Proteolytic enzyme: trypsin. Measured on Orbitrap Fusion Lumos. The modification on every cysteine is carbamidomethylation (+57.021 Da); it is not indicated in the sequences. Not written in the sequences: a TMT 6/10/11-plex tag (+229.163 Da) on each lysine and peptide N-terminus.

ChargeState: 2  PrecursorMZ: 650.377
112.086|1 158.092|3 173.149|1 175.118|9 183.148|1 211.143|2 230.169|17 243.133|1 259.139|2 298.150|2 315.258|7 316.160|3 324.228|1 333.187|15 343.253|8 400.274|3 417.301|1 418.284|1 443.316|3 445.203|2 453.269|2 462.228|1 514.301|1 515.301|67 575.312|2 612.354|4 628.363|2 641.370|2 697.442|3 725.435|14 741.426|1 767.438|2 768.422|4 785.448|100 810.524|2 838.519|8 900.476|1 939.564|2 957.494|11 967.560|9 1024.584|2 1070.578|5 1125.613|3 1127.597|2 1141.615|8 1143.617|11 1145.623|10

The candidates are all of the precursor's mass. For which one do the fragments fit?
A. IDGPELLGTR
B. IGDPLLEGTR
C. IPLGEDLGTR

B, which is IGDPLLEGTR.

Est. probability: 99%
Labelled peaks: 112.09 -> Imm-R-NH3, 158.09 -> y1-NH3, 175.12 -> y1, 183.15 -> internal PL-CO, 211.14 -> internal PL, 230.17 -> tag ion, 243.13 -> internal LE, 259.14 -> y2-NH3, 315.26 -> a1, 316.16 -> y3-NH3, 324.23 -> internal PLL, 333.19 -> y3, 343.25 -> b1, 400.27 -> b2, 445.20 -> y4-NH3, 453.27 -> internal PLLE, 462.23 -> y4, 515.30 -> b3, 575.31 -> y5, 612.35 -> b4, 641.37 -> prec-H2O(2+), 697.44 -> a5, 725.44 -> b5, 767.44 -> y7-H2O, 768.42 -> y7-NH3, 785.45 -> y7, 810.52 -> a6, 838.52 -> b6, 900.48 -> y8, 939.56 -> a7, 957.49 -> y9, 967.56 -> b7, 1024.58 -> b8